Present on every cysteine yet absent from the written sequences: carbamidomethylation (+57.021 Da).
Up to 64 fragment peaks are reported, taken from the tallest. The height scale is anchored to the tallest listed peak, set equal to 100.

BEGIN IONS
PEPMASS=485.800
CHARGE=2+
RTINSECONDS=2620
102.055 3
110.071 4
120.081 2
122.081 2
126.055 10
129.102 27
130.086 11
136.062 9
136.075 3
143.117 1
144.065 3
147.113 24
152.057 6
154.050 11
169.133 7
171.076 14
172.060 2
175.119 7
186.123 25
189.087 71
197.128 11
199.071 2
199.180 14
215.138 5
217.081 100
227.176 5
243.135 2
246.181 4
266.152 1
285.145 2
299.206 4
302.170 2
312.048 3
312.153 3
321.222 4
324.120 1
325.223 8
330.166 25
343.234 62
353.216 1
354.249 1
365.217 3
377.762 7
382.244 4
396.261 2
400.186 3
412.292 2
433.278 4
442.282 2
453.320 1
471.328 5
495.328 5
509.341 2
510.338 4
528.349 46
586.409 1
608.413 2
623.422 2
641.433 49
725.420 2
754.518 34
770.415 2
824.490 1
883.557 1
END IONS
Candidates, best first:
#1 SELLGKPVK [confident, 99%]
Mods: none; Calculated mass: 969.5859 Da; Intensity explained: 84%; Backbone bonds with an ion: 8 of 8; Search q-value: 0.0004; Protein: Phosphoglycerate kinase (pgk2, Q1LR39); Location: 108-116; Species: Cupriavidus metallidurans; Measured neutral mass: 969.585 Da; Residues whose order the peaks leave open: none
Peak labels: 217.081 is b(2), 189.087 is a(2), 343.234 is y(3), 641.433 is y(6), 528.349 is y(5), 754.518 is y(7), 129.102 is y(1)-H2O, 330.166 is b(3), 186.123 is internal-GK, 147.113 is y(1), 199.180 is internal-LL-CO, 130.086 is y(1)-NH3, 197.128 is internal-PV, 325.223 is y(3)-H2O, 377.762 is y(7)²⁺, 169.133 is internal-PV-CO, 227.176 is internal-LL, 215.138 is internal-EL-CO, 471.328 is y(4), 299.206 is internal-LGK, 382.244 is internal-GKPV, 321.222 is y(6)²⁺, 246.181 is y(2), 433.278 is y(8)-H2O²⁺, 102.055 is E immonium, 312.153 is b(3)-H2O, 199.071 is b(2)-H2O, 412.292 is internal-LLGK, 302.170 is a(3), 725.420 is b(7), 396.261 is internal-LGKP, 442.282 is y(8)²⁺, 243.135 is internal-EL, 453.320 is y(4)-H2O, 883.557 is y(8), 824.490 is b(8)

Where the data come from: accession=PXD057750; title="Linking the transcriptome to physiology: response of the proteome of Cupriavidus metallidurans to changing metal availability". Biological source: Cupriavidus metallidurans CH34. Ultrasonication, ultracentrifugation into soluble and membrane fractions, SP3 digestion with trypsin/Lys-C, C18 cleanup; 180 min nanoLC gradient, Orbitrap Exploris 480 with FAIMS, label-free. Sample details: medium: Tris-buffered mineral salt medium with sodium gluconate. The digest was prepared with trypsin. Instrument and fragmentation method: Orbitrap Exploris 480, HCD.